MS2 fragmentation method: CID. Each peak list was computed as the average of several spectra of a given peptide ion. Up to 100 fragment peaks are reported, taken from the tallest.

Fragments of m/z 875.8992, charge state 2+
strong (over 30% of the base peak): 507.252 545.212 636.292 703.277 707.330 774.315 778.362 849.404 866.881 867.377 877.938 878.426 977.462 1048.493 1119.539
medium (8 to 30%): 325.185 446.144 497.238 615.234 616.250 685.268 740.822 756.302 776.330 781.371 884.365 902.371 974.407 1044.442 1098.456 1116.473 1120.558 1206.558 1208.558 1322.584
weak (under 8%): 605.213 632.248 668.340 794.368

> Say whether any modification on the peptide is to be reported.
Yes, this peptide has carbamidomethylation on C15.

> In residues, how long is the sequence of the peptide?
Length: 18 residues.

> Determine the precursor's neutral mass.
From (m/z − 1.00728) × 2 we get 1749.784 Da.

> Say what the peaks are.
507.252,y4
545.212,b6
632.248,b7
636.292,y5
685.268,b8-18
703.277,b8
707.330,y6
756.302,b9-18
774.315,b9
778.362,y7
849.404,y8
866.881,precursor-18(2+)
867.377,precursor-17(2+)
884.365,b10-18
902.371,b10
977.462,y9
1044.442,b12
1048.493,y10
1098.456,b13-17
1119.539,y11
1120.558,y11 iso1
1206.558,y12

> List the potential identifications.
VGDSADSAAQAAAEC[Carbamidomethyl]LSK - very strong

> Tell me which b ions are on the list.
b6, b7, b8, b9, b10 and b12.

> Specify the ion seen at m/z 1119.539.
What appears at m/z 1119.539 is y11, namely the last 11 residues (AAQAAAECLSK), charge 1+.

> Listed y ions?
y4, y5, y6, y7, y8, y9, y10, y11 and y12.